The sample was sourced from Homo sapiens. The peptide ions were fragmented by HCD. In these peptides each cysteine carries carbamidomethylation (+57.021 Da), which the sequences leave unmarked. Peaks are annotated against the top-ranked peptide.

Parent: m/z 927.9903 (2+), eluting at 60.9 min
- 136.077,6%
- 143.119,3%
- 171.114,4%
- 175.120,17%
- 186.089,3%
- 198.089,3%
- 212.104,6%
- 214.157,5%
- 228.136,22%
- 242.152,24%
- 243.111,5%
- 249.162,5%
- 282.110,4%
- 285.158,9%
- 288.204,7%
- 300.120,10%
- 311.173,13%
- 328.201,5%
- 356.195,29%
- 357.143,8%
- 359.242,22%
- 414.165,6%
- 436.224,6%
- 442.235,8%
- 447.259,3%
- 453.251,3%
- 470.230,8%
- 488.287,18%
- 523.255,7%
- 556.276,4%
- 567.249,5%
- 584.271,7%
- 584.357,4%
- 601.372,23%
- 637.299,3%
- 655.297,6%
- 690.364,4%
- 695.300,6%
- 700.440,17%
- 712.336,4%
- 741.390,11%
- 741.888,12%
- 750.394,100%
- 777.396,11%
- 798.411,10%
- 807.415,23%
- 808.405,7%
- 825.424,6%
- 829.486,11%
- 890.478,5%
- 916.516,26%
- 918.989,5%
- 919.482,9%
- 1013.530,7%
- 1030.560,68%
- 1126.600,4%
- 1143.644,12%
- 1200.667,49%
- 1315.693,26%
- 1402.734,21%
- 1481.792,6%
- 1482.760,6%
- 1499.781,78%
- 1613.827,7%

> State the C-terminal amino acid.
Arginine, R.

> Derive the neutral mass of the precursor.
1853.966 Da, obtained as 2 × (m/z − 1.00728).

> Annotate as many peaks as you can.
175.120 (y1), 288.204 (y2), 359.242 (y3), 488.287 (y4), 601.372 (y5), 700.440 (y6), 829.486 (y7), 916.516 (y8), 1030.560 (y9), 1143.644 (y10), 1200.667 (y11), 1315.693 (y12), 1402.734 (y13), 1499.781 (y14), 750.394 (y14++), 1613.827 (y15), 807.415 (y15++), 242.152 (b3), 356.195 (b4), 453.251 (b5), 712.336 (b8), 825.424 (b9), 1013.530 (y9-NH3), 1482.760 (y14-NH3), 741.390 (y14-H2O++), 741.888 (y14-NH3++), 798.411 (y15-H2O++), 436.224 (b5-NH3), 523.255 (b6-NH3), 637.299 (b7-H2O), 695.300 (b8-NH3), 214.157 (a3), 328.201 (a4), 918.989 (precursor-H2O++), 919.482 (precursor-NH3++), 143.119 (GI-CO internal), 171.114 (GI internal), 212.104 (NP internal), 228.136 (IN internal), 282.110 (PSD-H2O internal), 285.158 (GIN internal), 300.120 (PSD internal), 357.143 (PSDG internal), 414.165 (NPSD internal), 470.230 (PSDGI internal), 584.271 (PSDGIN internal)

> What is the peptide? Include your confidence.
AGINPSDGINSEVLEAIR (confidence 99%)

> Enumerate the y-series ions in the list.
y1, y2, y3, y4, y5, y6, y7, y8, y9, y10, y11, y12, y13, y14 and y15.